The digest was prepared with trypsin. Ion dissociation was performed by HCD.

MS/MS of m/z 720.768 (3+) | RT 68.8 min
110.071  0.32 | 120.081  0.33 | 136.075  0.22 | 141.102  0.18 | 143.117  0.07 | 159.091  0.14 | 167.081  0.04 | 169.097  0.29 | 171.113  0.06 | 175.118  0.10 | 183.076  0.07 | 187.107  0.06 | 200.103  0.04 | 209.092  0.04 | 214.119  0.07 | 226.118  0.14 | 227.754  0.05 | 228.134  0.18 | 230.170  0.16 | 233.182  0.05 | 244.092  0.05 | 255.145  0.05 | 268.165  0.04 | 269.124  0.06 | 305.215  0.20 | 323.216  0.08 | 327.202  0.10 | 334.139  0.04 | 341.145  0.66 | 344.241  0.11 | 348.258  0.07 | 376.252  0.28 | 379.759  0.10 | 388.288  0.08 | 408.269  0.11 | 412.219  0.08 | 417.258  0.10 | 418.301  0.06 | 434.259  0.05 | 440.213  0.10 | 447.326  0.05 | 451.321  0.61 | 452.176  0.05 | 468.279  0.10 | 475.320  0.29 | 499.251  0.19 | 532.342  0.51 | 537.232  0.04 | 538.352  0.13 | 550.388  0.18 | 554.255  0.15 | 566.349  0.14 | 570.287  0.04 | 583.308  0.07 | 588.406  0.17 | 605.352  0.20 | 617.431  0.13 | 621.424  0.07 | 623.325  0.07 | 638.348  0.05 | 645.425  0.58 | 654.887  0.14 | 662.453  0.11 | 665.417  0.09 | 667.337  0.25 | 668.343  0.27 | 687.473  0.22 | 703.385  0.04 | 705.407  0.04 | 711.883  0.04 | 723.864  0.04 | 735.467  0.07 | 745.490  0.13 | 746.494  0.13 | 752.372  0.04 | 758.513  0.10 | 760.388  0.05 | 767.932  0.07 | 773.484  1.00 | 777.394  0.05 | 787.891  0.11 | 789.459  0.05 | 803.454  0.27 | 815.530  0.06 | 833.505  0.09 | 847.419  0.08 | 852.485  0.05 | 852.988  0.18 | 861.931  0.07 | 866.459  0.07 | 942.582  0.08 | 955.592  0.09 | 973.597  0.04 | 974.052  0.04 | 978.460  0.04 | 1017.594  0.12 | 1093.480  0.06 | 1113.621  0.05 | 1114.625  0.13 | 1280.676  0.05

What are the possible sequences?
[TMTpro]-GLLVAGASVAPSPAVDK[TMTpro]
Conf.: confident, 98%

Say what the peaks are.
mz,ion
305.215,cleaved tag
417.258,y5(2+)
447.326,a2
451.321,y1
475.320,b2
566.349,y2
588.406,b3
665.417,y3
687.473,b4
758.513,b5
815.530,b6
833.505,y5
955.592,b8-H2O
973.597,b8
1017.594,y7

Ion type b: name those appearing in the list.
b2, b3, b4, b5, b6 and b8.

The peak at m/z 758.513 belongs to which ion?
m/z 758.513 is labelled b5, which refers to the first 5 residues (GLLVA), charge 1+.

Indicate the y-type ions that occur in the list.
y1, y2, y3, y5 and y7.

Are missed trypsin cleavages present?
Count: 0.